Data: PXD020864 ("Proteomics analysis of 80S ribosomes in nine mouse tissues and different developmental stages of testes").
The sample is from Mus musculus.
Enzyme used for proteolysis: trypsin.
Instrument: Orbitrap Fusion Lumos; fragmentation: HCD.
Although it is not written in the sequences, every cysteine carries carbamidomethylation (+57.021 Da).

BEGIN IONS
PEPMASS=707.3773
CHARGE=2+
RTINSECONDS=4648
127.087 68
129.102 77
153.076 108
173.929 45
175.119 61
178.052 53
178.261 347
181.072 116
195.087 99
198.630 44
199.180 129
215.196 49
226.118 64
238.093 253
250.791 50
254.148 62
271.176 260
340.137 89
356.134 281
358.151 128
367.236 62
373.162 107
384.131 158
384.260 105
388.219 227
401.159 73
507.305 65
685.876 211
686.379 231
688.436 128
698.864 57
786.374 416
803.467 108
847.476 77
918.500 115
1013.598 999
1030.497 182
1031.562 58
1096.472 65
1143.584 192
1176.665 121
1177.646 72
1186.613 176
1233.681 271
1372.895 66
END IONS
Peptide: [Carbamyl]-HGYPIDLLLSSR (very likely)
Mods: carbamylation on the N-terminus; Monoisotopic mass: 1412.7412 Da; Matched intensity: 37%; Bonds covered: 6 of 11; Protein match: Flavin-containing monooxygenase 5 (Fmo5, P97872); Location: 228-239; Observed mass: 1412.740 Da
Labelled peaks: 1013.598 = y9 | 1233.681 = y11 | 238.093 = b2 | 688.436 = y6 | 1176.665 = y10 | 181.072 = b1 | 803.467 = y7 | 153.076 = a1 | 373.162 = a3 | 401.159 = b3 | 507.305 = y9²⁺ | 175.119 = y1 | 698.864 = p-NH3²⁺